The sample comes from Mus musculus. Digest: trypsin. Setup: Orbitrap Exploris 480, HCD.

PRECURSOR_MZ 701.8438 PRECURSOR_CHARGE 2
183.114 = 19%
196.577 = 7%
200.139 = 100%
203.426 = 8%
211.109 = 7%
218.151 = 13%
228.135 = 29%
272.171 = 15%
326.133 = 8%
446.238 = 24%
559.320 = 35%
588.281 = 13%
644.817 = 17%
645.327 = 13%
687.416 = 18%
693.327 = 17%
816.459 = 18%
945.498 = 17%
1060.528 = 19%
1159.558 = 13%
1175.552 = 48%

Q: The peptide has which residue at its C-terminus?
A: The residue is lysine (K).

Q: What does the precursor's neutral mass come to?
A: 1401.673 Da, i.e. (m/z − 1.00728) × 2.

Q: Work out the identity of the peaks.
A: 200.14: a2, 211.11: b2-NH3, 218.15: y2, 228.14: b2, 326.13: b3-NH3, 446.24: y4, 559.32: y5, 588.28: y10++, 644.82: y11++, 687.42: y6, 693.33: precursor-NH3++, 816.46: y7, 945.50: y8, 1060.53: y9, 1175.55: y10

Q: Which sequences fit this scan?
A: {"NLDDEEKLNNAK": 0.99}

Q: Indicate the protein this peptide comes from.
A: Plastin-2 (Lcp1, Q61233), residues 573 to 584.

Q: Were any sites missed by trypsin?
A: Yes, 1: after K7.